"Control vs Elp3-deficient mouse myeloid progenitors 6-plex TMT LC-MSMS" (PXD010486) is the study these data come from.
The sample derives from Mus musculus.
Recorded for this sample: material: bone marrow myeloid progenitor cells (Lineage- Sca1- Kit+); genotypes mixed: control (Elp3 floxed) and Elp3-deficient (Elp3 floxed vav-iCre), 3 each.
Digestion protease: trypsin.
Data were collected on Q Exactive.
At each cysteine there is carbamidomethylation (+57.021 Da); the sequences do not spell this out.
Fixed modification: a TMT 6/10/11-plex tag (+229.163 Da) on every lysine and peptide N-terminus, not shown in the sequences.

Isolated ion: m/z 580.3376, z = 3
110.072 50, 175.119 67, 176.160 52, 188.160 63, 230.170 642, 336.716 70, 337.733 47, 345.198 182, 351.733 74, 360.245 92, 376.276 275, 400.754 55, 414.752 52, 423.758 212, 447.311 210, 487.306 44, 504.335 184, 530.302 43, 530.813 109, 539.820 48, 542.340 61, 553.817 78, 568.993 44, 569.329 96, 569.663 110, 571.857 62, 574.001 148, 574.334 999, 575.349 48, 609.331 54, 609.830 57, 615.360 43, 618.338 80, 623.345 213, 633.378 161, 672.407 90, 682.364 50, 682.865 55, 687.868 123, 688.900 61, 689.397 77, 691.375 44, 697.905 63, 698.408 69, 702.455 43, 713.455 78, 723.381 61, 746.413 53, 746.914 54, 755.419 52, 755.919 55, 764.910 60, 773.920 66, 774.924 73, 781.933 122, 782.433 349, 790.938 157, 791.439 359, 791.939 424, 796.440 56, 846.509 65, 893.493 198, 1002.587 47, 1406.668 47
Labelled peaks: no ion series assigned
Likeliest peptide: unknown